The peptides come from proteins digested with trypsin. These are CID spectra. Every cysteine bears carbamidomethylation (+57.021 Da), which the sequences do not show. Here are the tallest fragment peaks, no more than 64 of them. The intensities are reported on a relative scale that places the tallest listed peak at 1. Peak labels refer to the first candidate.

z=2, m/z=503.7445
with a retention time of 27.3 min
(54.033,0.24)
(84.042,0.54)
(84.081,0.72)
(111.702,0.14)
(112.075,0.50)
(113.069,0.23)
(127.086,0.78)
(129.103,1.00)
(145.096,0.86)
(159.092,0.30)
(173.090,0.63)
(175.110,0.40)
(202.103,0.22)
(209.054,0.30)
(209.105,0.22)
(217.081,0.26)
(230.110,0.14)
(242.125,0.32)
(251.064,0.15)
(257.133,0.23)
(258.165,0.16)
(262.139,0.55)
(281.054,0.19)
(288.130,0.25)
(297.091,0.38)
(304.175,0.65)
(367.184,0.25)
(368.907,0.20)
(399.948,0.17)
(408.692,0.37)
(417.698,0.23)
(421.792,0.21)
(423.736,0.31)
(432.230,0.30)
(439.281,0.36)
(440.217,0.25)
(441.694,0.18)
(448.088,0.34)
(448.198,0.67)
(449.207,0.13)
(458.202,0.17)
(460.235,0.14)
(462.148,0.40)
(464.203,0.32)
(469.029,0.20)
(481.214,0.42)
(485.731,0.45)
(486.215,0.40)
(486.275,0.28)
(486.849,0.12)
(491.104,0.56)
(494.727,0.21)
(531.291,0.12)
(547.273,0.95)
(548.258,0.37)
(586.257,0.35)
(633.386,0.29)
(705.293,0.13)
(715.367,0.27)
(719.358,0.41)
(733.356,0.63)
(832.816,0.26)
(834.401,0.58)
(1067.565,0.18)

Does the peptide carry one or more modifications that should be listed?
No reportable modification.

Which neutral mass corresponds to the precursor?
With 1.00728 as the proton mass, (m/z − 1.00728) × 2 = 1005.474 Da.

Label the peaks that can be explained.
  262.139 y2
  448.198 y4
  547.273 y5
  733.356 y6
  367.184 y6++
  834.401 y7
  417.698 y7++
  173.090 b2
  129.103 y1-H2O
  408.692 y7-H2O++
  145.096 a2
  84.081 immonium K-NH3
  159.092 immonium W

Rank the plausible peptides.
ATTWVADDK (secure, 99%)

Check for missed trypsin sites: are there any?
No site was missed.

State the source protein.
Twin-arginine translocation signal domain-containing protein (HFX_2076, I3R6A8), residues 89 to 97.

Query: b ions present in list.
b2.